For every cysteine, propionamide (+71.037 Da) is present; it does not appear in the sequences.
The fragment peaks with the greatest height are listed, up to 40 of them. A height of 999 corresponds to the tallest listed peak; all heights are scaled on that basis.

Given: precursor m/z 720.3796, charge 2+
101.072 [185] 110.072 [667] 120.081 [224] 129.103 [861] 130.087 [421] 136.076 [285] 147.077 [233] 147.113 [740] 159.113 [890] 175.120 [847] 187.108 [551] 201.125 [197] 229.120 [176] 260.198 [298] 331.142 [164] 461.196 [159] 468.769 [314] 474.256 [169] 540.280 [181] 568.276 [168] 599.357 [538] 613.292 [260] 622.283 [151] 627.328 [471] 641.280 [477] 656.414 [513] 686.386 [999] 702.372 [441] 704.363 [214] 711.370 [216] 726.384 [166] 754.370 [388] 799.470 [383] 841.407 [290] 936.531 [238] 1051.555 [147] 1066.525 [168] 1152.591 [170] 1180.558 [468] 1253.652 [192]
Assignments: 686.386 (y7); 159.113 (a2); 129.103 (y1-H2O); 147.113 (y1); 110.072 (H immonium); 187.108 (b2); 599.357 (y6); 627.328 (y12++); 1180.558 (b12); 130.087 (y1-NH3); 754.370 (b7); 799.470 (y8); 468.769 (y9++); 260.198 (y2); 841.407 (b8); 936.531 (y9); 711.370 (prec-H2O++); 201.125 (int. VT); 1253.652 (y12); 1152.591 (y11); 1066.525 (b11); 726.384 (a7); 1051.555 (y10)
Call: SVTTDHISPAGNIK 99%
Modified residues: none
Elemental formula: C61H102N18O22
Theoretical neutral mass: 1438.7416 Da
Mass error: +2.1 ppm
Matched intensity: 67%
Backbone bonds with an ion: 10 of 13
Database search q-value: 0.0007
Precursor neutral mass: 1438.745 Da
Order not fixed by the main ion series: S1-V2, P9-G11

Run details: Peptides were generated by digestion with trypsin. Acquired on Q Exactive.